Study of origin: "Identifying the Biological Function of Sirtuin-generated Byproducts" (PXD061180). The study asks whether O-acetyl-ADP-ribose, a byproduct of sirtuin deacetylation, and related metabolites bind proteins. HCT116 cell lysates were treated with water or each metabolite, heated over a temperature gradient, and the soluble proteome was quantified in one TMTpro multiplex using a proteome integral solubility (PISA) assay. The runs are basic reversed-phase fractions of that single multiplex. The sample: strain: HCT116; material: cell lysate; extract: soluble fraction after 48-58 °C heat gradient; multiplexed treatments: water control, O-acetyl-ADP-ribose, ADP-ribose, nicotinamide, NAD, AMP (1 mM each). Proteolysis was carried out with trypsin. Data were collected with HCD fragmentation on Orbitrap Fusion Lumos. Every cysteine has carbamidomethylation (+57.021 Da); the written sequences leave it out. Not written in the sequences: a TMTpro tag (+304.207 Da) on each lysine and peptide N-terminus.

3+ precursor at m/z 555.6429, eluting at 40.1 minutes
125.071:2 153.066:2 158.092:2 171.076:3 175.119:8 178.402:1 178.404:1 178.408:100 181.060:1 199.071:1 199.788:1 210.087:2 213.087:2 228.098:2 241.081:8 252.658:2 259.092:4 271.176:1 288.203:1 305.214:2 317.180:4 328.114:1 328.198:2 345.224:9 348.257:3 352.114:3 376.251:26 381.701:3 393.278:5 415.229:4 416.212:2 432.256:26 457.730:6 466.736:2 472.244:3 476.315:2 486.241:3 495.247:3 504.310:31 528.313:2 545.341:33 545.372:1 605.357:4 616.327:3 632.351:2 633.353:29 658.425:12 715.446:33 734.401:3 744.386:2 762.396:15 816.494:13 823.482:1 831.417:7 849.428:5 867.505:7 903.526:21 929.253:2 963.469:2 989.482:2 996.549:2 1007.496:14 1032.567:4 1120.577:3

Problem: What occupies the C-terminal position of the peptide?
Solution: R, that is, arginine.

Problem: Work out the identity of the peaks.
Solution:
- 175.119: y(1)+
- 288.203: y(2)+
- 345.224: y(3)+
- 432.256: y(4)+
- 545.341: y(5)+
- 658.425: y(6)+
- 715.446: y(7)+
- 816.494: y(8)+
- 903.526: y(9)+
- 1032.567: y(10)+
- 376.251: b(1)+
- 504.310: b(2)+
- 633.353: b(3)+
- 762.396: b(4)+
- 849.428: b(5)+
- 1007.496: b(7)+
- 1120.577: b(8)+
- 158.092: y(1)-NH3+
- 271.176: y(2)-NH3+
- 328.198: y(3)-NH3+
- 415.229: y(4)-NH3+
- 528.313: y(5)-NH3+
- 616.327: b(3)-NH3+
- 744.386: b(4)-H2O+
- 831.417: b(5)-H2O+
- 989.482: b(7)-H2O+
- 348.257: a(1)+
- 476.315: a(2)+
- 605.357: a(3)+
- 734.401: a(4)+
- 241.081: internal EE-H2O
- 259.092: internal EE
- 305.214: cleaved tag

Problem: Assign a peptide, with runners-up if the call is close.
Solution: AQEESTGLLSGLR
Est. probability: 99%

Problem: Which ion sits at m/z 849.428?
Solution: That peak, m/z 849.428, is b(5)+: the first 5 residues (AQEES), charge 1+.